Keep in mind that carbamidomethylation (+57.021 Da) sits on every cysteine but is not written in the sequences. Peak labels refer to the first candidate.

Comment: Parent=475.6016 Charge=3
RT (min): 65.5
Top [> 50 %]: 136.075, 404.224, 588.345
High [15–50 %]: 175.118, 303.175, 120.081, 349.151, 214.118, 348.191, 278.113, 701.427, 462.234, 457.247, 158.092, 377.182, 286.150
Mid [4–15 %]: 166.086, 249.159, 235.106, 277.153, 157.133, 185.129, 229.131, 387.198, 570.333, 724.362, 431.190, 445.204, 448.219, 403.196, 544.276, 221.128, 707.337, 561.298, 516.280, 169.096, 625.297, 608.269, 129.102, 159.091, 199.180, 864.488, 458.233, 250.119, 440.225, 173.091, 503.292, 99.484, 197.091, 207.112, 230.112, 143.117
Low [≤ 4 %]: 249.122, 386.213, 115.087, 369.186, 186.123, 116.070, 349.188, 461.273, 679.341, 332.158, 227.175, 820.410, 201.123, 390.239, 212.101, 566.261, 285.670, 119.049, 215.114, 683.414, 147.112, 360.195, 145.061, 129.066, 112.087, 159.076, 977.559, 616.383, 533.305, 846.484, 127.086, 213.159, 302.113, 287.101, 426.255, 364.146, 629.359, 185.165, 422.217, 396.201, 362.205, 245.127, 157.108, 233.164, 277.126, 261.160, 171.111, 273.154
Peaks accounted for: 175.118 y1, 303.175 y3, 404.224 y4, 588.345 y6, 701.427 y7, 864.488 y8, 977.559 y9, 214.118 b2, 377.182 b3, 448.219 b4, 561.298 b5, 724.362 b6, 157.108 y1-H2O, 158.092 y1-NH3, 229.131 y2-NH3, 286.150 y3-NH3, 386.213 y4-H2O, 387.198 y4-NH3, 457.247 y5-H2O, 458.233 y5-NH3, 570.333 y6-H2O, 285.670 y6-H2O++, 683.414 y7-H2O, 846.484 y8-H2O, 197.091 b2-NH3, 431.190 b4-NH3, 544.276 b5-NH3, 707.337 b6-NH3, 820.410 b7-NH3, 186.123 a2, 349.188 a3, 533.305 a5, 129.066 int. GA, 157.133 int. AL-CO, 159.076 int. TG, 173.091 int. AT, 185.129 int. AL, 199.180 int. LL-CO, 207.112 int. YA-CO, 212.101 int. ATG-H2O, 227.175 int. LL, 230.112 int. ATG, 235.106 int. YA, 249.159 int. LY-CO, 250.119 int. NY-CO, 277.153 int. LY, 278.113 int. NY, 348.191 int. YAL, 349.151 int. NYA, 390.239 int. LYL, 461.273 int. ALYL, 462.234 int. NYAL, 112.087 imm. R-NH3, 136.075 imm. Y
Putative peptide: VNYALYLLATGAR, probability 99%
Mods: none
Chemical formula: C66H105N17O18
Calculated mass: 1423.7823 Da
Explained intensity: 77%
Backbone bonds with an ion: 9 of 12
From protein: Small ribosomal subunit protein uS7 domain-containing protein (PHATRDRAFT_29097, B7G544)
Protein's organism: Phaeodactylum tricornutum
Order not shown by the fragments: V1-N2, L8-A9, G11-A12

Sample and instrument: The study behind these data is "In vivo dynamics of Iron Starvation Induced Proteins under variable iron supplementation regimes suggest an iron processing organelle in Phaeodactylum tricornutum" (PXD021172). The analysed material came from Phaeodactylum tricornutum. Sample conditions: material: cells. Protease: trypsin. Instrument | Q Exactive Plus.